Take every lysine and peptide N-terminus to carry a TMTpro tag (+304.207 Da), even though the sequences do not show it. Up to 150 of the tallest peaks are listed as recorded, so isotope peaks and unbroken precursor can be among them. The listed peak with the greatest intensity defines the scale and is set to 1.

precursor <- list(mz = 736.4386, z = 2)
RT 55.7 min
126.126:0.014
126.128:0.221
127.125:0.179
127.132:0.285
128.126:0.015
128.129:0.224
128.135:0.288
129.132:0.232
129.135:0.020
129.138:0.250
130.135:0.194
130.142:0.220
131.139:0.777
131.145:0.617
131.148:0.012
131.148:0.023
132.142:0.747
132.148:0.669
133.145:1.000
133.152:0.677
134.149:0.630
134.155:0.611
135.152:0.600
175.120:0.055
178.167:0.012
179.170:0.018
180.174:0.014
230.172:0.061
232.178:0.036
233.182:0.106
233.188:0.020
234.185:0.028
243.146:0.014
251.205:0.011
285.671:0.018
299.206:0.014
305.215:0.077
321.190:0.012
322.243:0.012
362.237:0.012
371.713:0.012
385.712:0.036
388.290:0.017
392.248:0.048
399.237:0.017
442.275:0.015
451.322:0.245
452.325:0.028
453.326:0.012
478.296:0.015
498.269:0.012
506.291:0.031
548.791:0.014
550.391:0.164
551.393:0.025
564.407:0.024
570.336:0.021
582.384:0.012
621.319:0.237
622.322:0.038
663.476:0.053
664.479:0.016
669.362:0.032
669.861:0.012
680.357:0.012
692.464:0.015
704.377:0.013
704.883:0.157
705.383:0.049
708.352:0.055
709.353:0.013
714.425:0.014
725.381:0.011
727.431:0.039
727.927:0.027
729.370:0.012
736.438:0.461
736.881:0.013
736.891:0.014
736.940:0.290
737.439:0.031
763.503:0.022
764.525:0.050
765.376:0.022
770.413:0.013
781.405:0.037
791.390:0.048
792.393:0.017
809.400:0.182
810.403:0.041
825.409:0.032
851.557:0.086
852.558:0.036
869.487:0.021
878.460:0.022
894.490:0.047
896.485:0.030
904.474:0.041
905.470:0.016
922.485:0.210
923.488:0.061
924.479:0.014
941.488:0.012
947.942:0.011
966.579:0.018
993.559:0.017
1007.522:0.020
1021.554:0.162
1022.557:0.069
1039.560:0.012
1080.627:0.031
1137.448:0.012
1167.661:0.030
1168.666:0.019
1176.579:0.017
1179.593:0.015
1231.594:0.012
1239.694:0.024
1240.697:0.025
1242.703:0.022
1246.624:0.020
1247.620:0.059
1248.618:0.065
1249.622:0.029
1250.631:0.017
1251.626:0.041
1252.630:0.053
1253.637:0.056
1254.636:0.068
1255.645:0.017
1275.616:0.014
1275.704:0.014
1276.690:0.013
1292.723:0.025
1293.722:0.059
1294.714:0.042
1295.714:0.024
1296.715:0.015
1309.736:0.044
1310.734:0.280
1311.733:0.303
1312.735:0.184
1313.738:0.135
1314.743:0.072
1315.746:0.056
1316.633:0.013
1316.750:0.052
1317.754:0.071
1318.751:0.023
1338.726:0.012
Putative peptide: SNDSTIVK
Conf.: very strong
Other possibilities: none found
Formula: C51[13C]14H112N12[15N]4O21; Mass error: +5.9 ppm; Matched intensity: 78%; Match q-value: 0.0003; Protein: Dedicator of cytokinesis protein 10 (Dock10, Q8BZN6); Residues: 977-984; Organism: Mus musculus; Order taken from the database: none
Ions assigned: 126.126 tag reporter; 126.128 tag reporter; 127.125 tag reporter; 127.132 tag reporter; 128.126 tag reporter; 128.129 tag reporter; 128.135 tag reporter; 129.132 tag reporter; 129.135 tag reporter; 129.138 tag reporter; 130.135 tag reporter; 130.142 tag reporter; 131.139 tag reporter; 131.145 tag reporter; 131.148 tag reporter; 131.148 tag reporter; 132.142 tag reporter; 132.148 tag reporter; 133.145 tag reporter; 133.152 tag reporter; 134.149 tag reporter; 134.155 tag reporter; 135.152 tag reporter; 305.215 whole tag; 392.248 b1; 451.322 y1; 452.325 y1 isotope; 453.326 y1 2nd isotope; 478.296 a2; 506.291 b2; 550.391 y2; 551.393 y2 isotope; 621.319 b3; 622.322 b3 isotope; 663.476 y3; 664.479 y3 isotope; 680.357 a4; 708.352 b4; 709.353 b4 isotope; 727.431 prec-H2O++; 727.927 prec-H2O++ isotope; 736.438 prec++; 736.940 prec++ isotope; 737.439 prec++ 2nd isotope; 764.525 y4; 781.405 a5; 791.390 b5-H2O; 792.393 b5-H2O isotope; 809.400 b5; 810.403 b5 isotope; 851.557 y5; 852.558 y5 isotope; 894.490 a6; 904.474 b6-H2O; 905.470 b6-H2O isotope; 922.485 b6; 923.488 b6 isotope; 966.579 y6; 993.559 a7; 1021.554 b7; 1022.557 b7 isotope; 1080.627 y7

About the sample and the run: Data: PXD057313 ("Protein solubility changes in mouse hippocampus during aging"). The biological material was derived from Mus musculus. Recorded for this sample: run type: fraction series; material: hippocampus; fraction: 40. Enzymatic digestion was performed using trypsin. Acquisition: HCD on Orbitrap Exploris 480.